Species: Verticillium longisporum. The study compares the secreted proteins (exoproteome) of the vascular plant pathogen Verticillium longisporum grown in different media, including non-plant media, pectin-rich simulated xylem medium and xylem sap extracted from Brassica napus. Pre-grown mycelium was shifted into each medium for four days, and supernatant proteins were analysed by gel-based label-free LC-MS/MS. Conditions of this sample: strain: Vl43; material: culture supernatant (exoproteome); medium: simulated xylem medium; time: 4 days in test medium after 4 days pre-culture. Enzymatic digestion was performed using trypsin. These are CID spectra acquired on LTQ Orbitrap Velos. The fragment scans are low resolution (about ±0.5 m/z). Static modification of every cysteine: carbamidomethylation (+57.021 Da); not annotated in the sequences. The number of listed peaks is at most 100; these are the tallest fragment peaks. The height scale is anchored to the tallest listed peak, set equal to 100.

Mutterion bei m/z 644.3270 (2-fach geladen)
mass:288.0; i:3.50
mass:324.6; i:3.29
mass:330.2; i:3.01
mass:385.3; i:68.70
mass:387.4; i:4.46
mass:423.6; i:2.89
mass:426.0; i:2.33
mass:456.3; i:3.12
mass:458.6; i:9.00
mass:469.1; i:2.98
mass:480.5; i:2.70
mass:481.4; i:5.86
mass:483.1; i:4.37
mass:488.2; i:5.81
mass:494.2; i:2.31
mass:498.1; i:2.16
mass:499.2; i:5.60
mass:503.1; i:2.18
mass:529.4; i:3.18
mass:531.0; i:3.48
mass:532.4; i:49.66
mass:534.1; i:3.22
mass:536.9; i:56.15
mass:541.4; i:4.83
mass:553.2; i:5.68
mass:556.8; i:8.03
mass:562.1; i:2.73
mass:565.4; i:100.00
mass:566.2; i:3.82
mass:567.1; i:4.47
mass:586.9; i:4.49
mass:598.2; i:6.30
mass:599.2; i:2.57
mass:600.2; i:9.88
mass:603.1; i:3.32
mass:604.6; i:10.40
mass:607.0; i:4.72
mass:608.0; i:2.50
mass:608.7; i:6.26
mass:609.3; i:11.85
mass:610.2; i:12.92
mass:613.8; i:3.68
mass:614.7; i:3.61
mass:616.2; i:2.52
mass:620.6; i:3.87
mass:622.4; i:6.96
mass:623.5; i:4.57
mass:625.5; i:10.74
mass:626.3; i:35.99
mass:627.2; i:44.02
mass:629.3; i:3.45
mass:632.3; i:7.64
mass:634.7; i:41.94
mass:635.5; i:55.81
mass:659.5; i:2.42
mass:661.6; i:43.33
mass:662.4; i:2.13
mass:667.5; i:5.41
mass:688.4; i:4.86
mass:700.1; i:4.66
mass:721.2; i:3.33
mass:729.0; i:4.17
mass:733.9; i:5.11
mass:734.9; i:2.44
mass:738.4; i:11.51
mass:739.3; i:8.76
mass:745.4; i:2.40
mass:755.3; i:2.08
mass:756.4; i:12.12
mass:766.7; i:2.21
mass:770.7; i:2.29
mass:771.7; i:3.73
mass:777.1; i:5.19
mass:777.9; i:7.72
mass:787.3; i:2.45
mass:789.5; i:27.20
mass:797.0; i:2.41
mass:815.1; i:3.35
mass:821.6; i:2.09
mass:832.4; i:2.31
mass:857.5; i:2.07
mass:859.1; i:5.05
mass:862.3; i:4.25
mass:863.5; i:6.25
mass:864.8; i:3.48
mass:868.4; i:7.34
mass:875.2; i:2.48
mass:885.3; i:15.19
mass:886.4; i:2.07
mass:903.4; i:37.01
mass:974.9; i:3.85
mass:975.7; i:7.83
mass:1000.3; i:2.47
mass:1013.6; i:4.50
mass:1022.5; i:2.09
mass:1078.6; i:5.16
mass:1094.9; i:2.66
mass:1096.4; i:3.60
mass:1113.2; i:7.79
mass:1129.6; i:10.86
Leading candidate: ASGPWQEFPLR (very high)
PTMs: none
Molecular formula: C60H86N16O16
Error: -1.0 ppm
Bond coverage: 6 of 10
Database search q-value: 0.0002
Taxon: Verticillium longisporum
Peak annotations: {"385.3": "y3", "532.4": "y4", "661.6": "y5", "789.5": "y6", "536.9": "y8++", "1129.6": "y9", "565.4": "y9++", "499.2": "b5", "627.2": "b6", "756.4": "b7", "903.4": "b8", "609.3": "b6-H2O", "610.2": "b6-NH3", "738.4": "b7-H2O", "885.3": "b8-H2O", "635.5": "p-H2O++", "662.4": "y5 isotope"}